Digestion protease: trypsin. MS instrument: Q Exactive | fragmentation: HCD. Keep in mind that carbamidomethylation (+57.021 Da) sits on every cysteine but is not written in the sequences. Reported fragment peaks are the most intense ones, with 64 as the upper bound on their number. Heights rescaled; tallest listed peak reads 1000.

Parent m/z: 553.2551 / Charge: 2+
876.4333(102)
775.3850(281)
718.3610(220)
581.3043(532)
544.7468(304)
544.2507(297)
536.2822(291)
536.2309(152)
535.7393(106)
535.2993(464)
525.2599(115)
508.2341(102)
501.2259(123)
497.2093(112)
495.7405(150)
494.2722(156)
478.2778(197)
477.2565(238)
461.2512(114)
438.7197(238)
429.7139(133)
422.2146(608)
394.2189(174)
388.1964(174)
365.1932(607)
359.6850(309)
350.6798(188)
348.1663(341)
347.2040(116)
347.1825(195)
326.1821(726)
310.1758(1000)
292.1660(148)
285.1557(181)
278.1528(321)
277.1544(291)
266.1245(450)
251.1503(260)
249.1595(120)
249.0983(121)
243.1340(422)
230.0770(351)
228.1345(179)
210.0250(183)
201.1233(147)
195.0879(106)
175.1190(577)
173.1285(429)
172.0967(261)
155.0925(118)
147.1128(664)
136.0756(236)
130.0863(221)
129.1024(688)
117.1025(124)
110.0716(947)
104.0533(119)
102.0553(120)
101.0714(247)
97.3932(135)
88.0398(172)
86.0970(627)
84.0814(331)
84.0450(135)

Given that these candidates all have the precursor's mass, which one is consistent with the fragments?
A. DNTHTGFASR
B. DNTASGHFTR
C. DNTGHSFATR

Choice C (DNTGHSFATR).

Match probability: 99%
Ions assigned: y1 (175.1190); y3 (347.2040); y4 (494.2722); y5 (581.3043); y6 (718.3610); y6++ (359.6850); y7 (775.3850); y7++ (388.1964); y8 (876.4333); y8++ (438.7197); y9++ (495.7405); b2 (230.0770); y6-H2O++ (350.6798); y8-H2O++ (429.7139); a1 (88.0398); parent-H2O++ (544.2507); parent-NH3++ (544.7468); immonium H (110.0716)